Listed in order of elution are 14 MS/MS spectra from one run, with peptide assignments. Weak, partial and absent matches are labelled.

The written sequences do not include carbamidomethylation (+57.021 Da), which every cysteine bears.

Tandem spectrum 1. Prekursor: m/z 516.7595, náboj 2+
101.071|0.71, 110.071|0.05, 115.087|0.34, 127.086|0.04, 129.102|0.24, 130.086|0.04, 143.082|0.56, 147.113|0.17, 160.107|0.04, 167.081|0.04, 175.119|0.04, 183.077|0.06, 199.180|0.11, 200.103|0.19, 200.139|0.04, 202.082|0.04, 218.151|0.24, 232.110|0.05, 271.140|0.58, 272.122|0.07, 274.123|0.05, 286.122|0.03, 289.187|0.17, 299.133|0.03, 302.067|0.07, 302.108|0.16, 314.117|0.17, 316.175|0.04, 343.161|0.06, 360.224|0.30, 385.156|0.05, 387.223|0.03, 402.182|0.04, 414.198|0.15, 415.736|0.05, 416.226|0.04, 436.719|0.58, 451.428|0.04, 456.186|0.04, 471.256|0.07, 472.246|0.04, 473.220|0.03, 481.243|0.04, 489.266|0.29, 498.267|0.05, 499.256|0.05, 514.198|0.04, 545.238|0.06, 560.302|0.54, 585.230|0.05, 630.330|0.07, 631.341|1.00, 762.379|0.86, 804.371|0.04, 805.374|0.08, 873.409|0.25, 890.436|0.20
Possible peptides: {"AAQMAAEAAAK": "secure"}
Calculated monoisotopic mass: 1031.5070 Da
Explained intensity: 82%
Interpreted peaks: 101.071 = imm(Q); 115.087 = a2+; 129.102 = y1-H2O+; 130.086 = y1-NH3+; 143.082 = b2+; 147.113 = y1+; 200.103 = internal AQ; 200.139 = y2-H2O+; 218.151 = y2+; 271.140 = b3+; 272.122 = internal AAE; 274.123 = internal MAA; 289.187 = y3+; 316.175 = y7++; 343.161 = internal AAEA; 360.224 = y4+; 385.156 = b4-NH3+; 402.182 = b4+; 436.719 = y9-H2O++; 456.186 = b5-NH3+; 471.256 = y5-H2O+; 473.220 = b5+; 481.243 = y10++; 489.266 = y5+; 560.302 = y6+; 631.341 = y7+; 762.379 = y8+; 873.409 = y9-NH3+; 890.436 = y9+

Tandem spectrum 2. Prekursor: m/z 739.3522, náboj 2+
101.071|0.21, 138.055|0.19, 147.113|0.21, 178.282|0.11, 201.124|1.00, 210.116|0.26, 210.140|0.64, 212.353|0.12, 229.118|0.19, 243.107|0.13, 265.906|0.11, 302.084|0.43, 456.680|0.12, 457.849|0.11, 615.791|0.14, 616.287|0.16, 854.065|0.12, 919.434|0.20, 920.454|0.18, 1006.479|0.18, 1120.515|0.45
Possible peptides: {"DIQNSNNSSEQLK with an M+1 precursor": "probable"}
Calculated monoisotopic mass: 1475.6852 Da
Explained intensity: 48%
Protein: Uncharacterized protein (BSQ49_04905, A0A3Q8C996)
Position in protein: 52-64
Interpreted peaks: 101.071 = imm(Q); 147.113 = y1+; 201.124 = a2+; 229.118 = b2+; 243.107 = internal QN; 615.791 = y11-H2O++; 1006.479 = y9+; 1120.515 = y10+

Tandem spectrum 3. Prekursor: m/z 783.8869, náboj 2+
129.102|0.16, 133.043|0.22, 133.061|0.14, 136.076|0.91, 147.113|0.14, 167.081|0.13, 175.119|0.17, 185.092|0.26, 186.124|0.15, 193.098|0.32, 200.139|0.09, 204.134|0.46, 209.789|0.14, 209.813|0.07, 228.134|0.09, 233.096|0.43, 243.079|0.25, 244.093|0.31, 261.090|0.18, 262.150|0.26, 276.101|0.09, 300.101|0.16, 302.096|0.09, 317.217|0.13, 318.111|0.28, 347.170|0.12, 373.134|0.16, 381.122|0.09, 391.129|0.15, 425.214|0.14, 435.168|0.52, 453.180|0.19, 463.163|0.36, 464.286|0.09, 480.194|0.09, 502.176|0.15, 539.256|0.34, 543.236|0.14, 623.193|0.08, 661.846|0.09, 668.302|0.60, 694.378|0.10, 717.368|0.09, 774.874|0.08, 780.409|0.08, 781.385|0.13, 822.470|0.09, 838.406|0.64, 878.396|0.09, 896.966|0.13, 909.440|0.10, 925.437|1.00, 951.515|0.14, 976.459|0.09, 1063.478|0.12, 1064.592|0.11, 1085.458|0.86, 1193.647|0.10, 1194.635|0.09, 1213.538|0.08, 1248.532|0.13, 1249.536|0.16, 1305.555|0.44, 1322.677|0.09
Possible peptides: {"DQEELEKTEFIGK with an M+1 precursor": "secure"}
Calculated monoisotopic mass: 1564.7621 Da
Explained intensity: 26%
Protein: Nucleoid-associated protein BSQ49_02880 (BSQ49_02880, A0A3S6QRW0)
Position in protein: 24-36
Interpreted peaks: 129.102 = y1-H2O+; 147.113 = y1+; 186.124 = y2-H2O+; 204.134 = y2+; 244.093 = b2+; 317.217 = y3+; 373.134 = b3+; 464.286 = y4+; 502.176 = b4+; 543.236 = b9-NH3++; 661.846 = y11++; 694.378 = y6+; 717.368 = y12-NH3++; 774.874 = p-NH3++; 822.470 = y7+; 951.515 = y8+; 1064.592 = y9+; 1085.458 = b9-NH3+; 1193.647 = y10+; 1322.677 = y11+

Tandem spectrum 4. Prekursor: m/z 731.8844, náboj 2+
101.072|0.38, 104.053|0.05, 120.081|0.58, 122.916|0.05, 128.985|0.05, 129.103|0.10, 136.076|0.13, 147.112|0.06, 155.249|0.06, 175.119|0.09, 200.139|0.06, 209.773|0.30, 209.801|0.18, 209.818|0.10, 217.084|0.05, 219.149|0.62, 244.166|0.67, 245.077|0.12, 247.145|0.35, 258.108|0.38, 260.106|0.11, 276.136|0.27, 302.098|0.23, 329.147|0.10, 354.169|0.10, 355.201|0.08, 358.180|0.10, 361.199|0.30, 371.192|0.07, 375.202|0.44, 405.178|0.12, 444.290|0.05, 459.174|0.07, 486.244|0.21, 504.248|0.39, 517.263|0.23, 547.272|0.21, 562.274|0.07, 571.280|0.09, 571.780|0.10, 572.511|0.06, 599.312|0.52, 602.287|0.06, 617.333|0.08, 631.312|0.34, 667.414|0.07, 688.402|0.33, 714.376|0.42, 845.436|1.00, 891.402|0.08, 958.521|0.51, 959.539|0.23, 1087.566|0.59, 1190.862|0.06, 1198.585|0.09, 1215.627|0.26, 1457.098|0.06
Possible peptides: {"VFQEIITNGSEPK with an M+1 precursor": "secure"}
Calculated monoisotopic mass: 1460.7511 Da
Explained intensity: 66%
Protein: Aspartyl/glutamyl-tRNA(Asn/Gln) amidotransferase subunit B (gatB, A0A3Q8CX12)
Position in protein: 390-402
Interpreted peaks: 101.072 = imm(Q); 120.081 = imm(F); 129.103 = y1-H2O+; 147.112 = y1+; 217.084 = internal SE; 219.149 = a2+; 244.166 = y2+; 247.145 = b2+; 258.108 = internal QE; 276.136 = internal FQ; 355.201 = y3-H2O+; 358.180 = b3-NH3+; 371.192 = internal QEI; 375.202 = b3+; 405.178 = internal FQE; 504.248 = b4+; 517.263 = y5+; 599.312 = b5-H2O+; 617.333 = b5+; 631.312 = y6+; 845.436 = y8+; 958.521 = y9+; 1087.566 = y10+; 1198.585 = y11-NH3+; 1215.627 = y11+

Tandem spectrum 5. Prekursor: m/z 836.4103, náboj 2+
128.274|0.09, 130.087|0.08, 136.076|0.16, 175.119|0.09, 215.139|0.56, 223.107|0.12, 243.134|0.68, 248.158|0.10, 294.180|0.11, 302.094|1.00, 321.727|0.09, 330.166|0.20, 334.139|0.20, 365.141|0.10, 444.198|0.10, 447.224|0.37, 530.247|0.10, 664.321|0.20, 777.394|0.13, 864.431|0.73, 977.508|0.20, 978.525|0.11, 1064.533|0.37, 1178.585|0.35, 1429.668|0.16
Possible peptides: {"LESYNSISLSAEETK with an M+1 precursor": "secure"}
Calculated monoisotopic mass: 1669.8047 Da
Explained intensity: 60%
Protein: DNA-binding response regulator (BSQ49_09405, A0A3Q8CKP8)
Position in protein: 141-155
Interpreted peaks: 130.087 = y1-NH3+; 136.076 = imm(Y); 215.139 = a2+; 243.134 = b2+; 248.158 = y2+; 330.166 = b3+; 365.141 = internal SYN; 664.321 = y6+; 777.394 = y7+; 864.431 = y8+; 977.508 = y9+; 1064.533 = y10+; 1178.585 = y11+

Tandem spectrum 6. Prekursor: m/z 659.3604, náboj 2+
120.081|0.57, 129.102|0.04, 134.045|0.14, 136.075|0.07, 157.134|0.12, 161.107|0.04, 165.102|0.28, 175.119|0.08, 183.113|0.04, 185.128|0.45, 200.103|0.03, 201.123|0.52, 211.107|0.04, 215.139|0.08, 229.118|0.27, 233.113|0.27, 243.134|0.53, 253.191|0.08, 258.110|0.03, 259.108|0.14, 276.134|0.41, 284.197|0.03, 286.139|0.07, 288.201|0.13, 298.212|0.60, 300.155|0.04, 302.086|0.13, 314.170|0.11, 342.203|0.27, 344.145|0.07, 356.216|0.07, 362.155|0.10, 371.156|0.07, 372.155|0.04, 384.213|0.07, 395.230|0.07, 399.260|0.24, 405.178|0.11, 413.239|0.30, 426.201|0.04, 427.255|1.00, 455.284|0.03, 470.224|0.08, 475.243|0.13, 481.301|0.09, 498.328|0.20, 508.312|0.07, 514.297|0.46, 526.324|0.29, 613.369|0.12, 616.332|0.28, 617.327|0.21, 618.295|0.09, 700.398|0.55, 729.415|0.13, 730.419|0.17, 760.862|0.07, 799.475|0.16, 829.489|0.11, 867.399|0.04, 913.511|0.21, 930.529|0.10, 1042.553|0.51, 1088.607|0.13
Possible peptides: {"DIGTTVLPSADVK with an M+2 precursor": "uncertain"}
Interpreted peaks: 129.102 = y1-H2O+; 201.123 = a2+; 211.107 = b2-H2O+; 229.118 = b2+; 286.139 = b3+; 300.155 = y6-NH3++; 470.224 = b5-H2O+; 616.332 = y6+; 729.415 = y7+; 730.419 = y7+ isotope

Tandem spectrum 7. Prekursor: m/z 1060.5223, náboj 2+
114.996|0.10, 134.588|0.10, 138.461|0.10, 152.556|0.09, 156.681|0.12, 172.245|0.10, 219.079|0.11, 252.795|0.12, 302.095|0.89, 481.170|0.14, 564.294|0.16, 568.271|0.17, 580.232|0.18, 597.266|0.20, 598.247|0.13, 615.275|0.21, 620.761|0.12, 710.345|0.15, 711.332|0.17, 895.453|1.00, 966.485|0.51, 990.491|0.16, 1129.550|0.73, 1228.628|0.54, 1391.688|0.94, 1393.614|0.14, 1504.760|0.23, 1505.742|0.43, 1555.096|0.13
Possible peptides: {"AGDNGTVIYVYAPAYTQTSK with an M+1 precursor": "probable"}
Calculated monoisotopic mass: 2118.0269 Da
Explained intensity: 63%
Interpreted peaks: 564.294 = y5+; 597.266 = b7-H2O+; 598.247 = b7-NH3+; 615.275 = b7+; 710.345 = b8-H2O+; 711.332 = b8-NH3+; 895.453 = y8+; 966.485 = y9+; 990.491 = b10+; 1129.550 = y10+; 1228.628 = y11+; 1391.688 = y12+; 1504.760 = y13+

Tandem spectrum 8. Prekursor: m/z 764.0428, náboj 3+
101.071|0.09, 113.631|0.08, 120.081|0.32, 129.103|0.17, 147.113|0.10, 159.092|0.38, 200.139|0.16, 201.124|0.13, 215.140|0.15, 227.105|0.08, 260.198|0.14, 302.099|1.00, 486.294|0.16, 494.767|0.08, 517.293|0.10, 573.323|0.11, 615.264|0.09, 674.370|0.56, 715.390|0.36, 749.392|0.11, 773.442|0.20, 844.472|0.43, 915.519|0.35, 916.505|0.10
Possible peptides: {"KTYGSWSSDQSFAAVTSPELK with an M+1 precursor": "probable"}
Calculated monoisotopic mass: 2288.0961 Da
Explained intensity: 59%
Interpreted peaks: 101.071 = imm(Q); 120.081 = imm(F); 129.103 = y1-H2O+; 147.113 = y1+; 159.092 = imm(W); 201.124 = internal VT; 227.105 = internal PE; 260.198 = y2+; 486.294 = y4+; 573.323 = y5+; 674.370 = y6+; 773.442 = y7+; 844.472 = y8+; 915.519 = y9+

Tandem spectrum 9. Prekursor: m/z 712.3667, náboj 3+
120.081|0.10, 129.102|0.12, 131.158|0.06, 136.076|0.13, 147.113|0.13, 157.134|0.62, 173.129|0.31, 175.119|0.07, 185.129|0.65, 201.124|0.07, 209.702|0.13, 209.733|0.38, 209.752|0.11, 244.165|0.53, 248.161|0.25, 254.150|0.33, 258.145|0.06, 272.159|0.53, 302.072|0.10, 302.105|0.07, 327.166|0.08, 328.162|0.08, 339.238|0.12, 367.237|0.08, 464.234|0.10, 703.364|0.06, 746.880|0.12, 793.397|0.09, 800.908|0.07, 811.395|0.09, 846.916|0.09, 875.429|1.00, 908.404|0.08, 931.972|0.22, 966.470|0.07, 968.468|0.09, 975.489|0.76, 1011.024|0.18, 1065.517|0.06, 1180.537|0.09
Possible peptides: {"LASLGAEITRVDDESLSETK with an M+1 precursor": "secure"}
Calculated monoisotopic mass: 2133.0801 Da
Explained intensity: 75%
Protein: UDP-N-acetylglucosamine 1-carboxyvinyltransferase (murA, A0A3Q8CYQ5)
Position in protein: 408-427
Interpreted peaks: 129.102 = y1-H2O+; 147.113 = y1+; 157.134 = a2+; 173.129 = internal SL-CO; 185.129 = b2+; 201.124 = internal SL; 244.165 = a3+; 248.161 = y2+; 254.150 = b3-H2O+; 258.145 = internal SLG; 272.159 = b3+; 367.237 = b4-H2O+; 464.234 = y4+; 746.880 = y13++; 793.397 = y7+; 811.395 = y14++; 846.916 = y15++; 875.429 = y16++; 931.972 = y17++; 966.470 = y18-H2O++; 975.489 = y18++

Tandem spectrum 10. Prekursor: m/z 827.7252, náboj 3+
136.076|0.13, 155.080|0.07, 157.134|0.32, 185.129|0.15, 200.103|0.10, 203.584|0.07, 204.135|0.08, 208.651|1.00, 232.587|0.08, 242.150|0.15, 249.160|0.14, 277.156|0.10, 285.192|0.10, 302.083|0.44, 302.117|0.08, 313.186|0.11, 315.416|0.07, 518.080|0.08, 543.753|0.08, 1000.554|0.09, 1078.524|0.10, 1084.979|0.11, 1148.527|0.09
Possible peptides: {"LAGAALDTYENESDIFNHDLSGK with an M+1 precursor": "uncertain"}
Interpreted peaks: 136.076 = imm(Y); 157.134 = a2+; 185.129 = b2+; 200.103 = internal AGA; 204.135 = y2+; 242.150 = b3+; 285.192 = a4+; 313.186 = b4+; 1148.527 = y21++

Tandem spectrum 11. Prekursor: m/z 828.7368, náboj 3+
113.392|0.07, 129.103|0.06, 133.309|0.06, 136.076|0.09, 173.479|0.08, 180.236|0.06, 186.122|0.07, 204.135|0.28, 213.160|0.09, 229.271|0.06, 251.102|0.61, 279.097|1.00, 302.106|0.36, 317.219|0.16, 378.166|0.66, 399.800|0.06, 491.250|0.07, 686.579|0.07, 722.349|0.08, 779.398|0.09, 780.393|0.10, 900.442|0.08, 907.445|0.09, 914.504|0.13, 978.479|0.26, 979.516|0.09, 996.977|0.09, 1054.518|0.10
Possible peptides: {"DYVIDTEKQGQEVAQDM(+15.99)TVLGK with an M+1 precursor": "probable"}
Calculated monoisotopic mass: 2482.1897 Da
Explained intensity: 72%
Protein: Probable phosphoketolase (BSQ49_05445, A0A3Q8CC37)
Position in protein: 379-400
Interpreted peaks: 129.103 = y1-H2O+; 136.076 = imm(Y); 186.122 = y2-H2O+; 204.135 = y2+; 213.160 = internal VI; 251.102 = a2+; 279.097 = b2+; 317.219 = y3+; 378.166 = b3+; 491.250 = b4+; 779.398 = y7+; 907.445 = y8+; 978.479 = y9+; 996.977 = y18++

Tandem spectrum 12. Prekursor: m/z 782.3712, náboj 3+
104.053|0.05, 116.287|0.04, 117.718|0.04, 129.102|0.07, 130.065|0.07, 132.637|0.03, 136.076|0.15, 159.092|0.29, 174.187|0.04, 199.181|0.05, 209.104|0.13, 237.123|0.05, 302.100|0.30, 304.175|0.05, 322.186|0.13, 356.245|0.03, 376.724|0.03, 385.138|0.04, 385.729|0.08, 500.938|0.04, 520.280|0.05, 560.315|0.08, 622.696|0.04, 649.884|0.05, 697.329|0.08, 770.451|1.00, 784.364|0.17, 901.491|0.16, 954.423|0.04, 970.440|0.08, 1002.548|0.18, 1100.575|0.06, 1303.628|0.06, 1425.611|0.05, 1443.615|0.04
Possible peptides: {"HALPDYSWADDATMPLTQVGR with an M+1 precursor": "secure"}
Calculated monoisotopic mass: 2343.0954 Da
Explained intensity: 81%
Protein: Histidine phosphatase (BSQ49_10835, A0A3S6QRA2)
Position in protein: 13-33
Interpreted peaks: 104.053 = imm(M); 136.076 = imm(Y); 159.092 = imm(W); 209.104 = b2+; 302.100 = internal ADD; 304.175 = b3-H2O+; 322.186 = b3+; 376.724 = y7-H2O++; 385.729 = y7++; 560.315 = y5+; 697.329 = b6+; 770.451 = y7+; 784.364 = b7+; 901.491 = y8+; 970.440 = b8+; 1002.548 = y9+; 1303.628 = y12+; 1425.611 = b13-H2O+; 1443.615 = b13+

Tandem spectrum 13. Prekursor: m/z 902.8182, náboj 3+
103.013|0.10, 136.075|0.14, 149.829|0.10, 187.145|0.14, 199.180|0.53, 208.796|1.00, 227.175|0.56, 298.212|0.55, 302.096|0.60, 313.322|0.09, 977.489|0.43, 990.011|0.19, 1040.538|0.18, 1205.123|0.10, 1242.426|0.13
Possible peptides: {"IIAATGVTPAVNQIEIHPYWVQER with an M+1 precursor": "uncertain"}
Interpreted peaks: 136.075 = imm(Y); 199.180 = a2+; 227.175 = b2+; 298.212 = b3+; 977.489 = y7+; 990.011 = y16++; 1040.538 = y17++

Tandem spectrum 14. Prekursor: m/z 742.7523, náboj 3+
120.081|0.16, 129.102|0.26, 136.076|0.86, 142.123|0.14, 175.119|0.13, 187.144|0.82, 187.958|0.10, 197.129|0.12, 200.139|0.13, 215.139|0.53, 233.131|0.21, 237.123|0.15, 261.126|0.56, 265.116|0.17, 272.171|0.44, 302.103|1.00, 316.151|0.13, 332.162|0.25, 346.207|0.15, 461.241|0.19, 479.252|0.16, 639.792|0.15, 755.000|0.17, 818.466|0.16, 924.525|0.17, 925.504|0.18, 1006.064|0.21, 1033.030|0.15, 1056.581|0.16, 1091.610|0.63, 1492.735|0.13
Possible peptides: {"ITYTITDVVKPSVTTFIQAK with an M+1 precursor": "probable"}
Calculated monoisotopic mass: 2224.2355 Da
Explained intensity: 57%
Protein: FAD-dependent oxidoreductase (BSQ49_11245, A0A3Q8CZB4)
Position in protein: 57-76
Interpreted peaks: 120.081 = imm(F); 129.102 = y1-H2O+; 136.076 = imm(Y); 187.144 = a2+; 197.129 = b2-H2O+; 200.139 = y2-H2O+; 215.139 = b2+; 237.123 = internal TY-CO; 265.116 = internal TY; 316.151 = internal TDV; 346.207 = y3+; 461.241 = b4-H2O+; 479.252 = b4+; 924.525 = y17++; 1006.064 = y18++; 1056.581 = y19++; 1091.610 = y10+

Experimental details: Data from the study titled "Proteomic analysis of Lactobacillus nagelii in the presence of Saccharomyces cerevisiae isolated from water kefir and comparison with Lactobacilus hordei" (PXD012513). Cultures TCA-precipitated, acetone washed, urea lysis with glass-bead disruption, DTT reduction, chloroacetamide alkylation, trypsin digestion, C18 desalting; nanoLC C18 120 min gradient on Q Exactive HF, data-dependent HCD, label-free. Recorded for this sample: organism: Liquorilactobacillus hordei; strain: TMW 1.1822; material: whole culture cells; treatment: none (single culture); time: 10 hour; medium: water kefir medium. The peptides result from digestion with trypsin. MS/MS on Q Exactive HF, fragmentation by HCD.